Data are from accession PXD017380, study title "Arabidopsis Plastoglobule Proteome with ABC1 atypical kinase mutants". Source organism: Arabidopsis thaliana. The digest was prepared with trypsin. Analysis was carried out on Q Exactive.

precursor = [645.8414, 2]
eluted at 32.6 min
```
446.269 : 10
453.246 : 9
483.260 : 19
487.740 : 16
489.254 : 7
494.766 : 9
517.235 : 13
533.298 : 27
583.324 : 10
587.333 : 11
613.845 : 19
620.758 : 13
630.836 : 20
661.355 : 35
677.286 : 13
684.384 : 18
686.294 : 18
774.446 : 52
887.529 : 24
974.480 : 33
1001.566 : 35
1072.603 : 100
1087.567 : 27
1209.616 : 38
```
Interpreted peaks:
- 446.27: y4
- 533.30: y5
- 661.36: y6
- 774.45: y7
- 887.53: y8
- 1001.57: y9
- 1072.60: y10
- 517.24: b5
- 974.48: b9
- 1087.57: b10
- 489.25: a5
- 613.85: precursor-CH4SO 2+
Top hit: AM[Oxidation]ANLIQSELGK
Confidence: 99%
Mods: oxidation on M2
Precursor error: +2.6 ppm
Backbone bonds with an ion: 9 of 11
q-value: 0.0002
Neutral mass: 1289.668 Da